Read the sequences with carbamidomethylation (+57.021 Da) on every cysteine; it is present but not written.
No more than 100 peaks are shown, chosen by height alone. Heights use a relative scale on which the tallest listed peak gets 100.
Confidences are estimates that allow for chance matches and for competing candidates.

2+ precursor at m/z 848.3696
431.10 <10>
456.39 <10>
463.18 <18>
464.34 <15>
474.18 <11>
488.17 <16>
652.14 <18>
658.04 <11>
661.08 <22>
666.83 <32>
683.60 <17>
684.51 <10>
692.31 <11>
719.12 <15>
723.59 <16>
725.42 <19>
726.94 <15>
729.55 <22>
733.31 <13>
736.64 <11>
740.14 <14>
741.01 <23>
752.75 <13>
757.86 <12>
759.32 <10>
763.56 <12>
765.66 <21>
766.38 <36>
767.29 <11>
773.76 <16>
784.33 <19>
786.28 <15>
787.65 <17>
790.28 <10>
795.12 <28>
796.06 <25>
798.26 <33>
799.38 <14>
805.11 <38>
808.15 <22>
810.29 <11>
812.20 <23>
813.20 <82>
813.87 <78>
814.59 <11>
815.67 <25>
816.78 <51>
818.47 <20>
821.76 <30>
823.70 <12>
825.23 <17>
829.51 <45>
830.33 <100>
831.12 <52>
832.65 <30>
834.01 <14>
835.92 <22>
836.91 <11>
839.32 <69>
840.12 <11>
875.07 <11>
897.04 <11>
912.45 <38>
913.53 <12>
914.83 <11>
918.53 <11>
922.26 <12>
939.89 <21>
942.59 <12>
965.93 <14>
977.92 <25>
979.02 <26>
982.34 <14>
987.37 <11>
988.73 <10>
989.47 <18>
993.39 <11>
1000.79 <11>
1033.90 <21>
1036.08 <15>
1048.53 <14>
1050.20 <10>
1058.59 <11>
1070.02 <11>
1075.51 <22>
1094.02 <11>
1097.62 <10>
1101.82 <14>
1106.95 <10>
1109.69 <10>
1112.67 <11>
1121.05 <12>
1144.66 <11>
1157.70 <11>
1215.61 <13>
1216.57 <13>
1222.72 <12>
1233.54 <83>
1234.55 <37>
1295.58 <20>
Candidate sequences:
1. DTFVGTYNYM(ox)SPER 99%
Mods: oxidation on M10
Calculated mass: 1694.7246 Da
Mass error: +0.0 ppm
Backbone bonds with an ion: 7 of 13
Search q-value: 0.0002
Taxon: Ceratopteris richardii
Neutral mass: 1694.725 Da
Residues whose order the peaks leave open: D1-F3, G5-T6, Y9-M10, P12-R14
What each peak is: y_4 (488.17), y_6 (798.26), y_7 (912.45), y_8 (1075.51), y_10 (1233.54), y_11^2 (666.83), b_4 (463.18), b_7 (784.33), b_11 (1295.58), b_7-H2O (766.38), prec-H2O^2 (839.32), b_7-H2O isotope (767.29), y_6 isotope (799.38), y_7 isotope (913.53), y_10 isotope (1234.55)

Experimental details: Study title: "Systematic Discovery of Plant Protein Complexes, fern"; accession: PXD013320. The biological material was derived from Ceratopteris richardii. Sample details: run type: fraction series; material: frond extract; extract: native extract, size exclusion chromatography. The peptides result from digestion with trypsin. Acquired on Orbitrap Fusion. Fragment masses are of low resolution, good to about 0.5 m/z.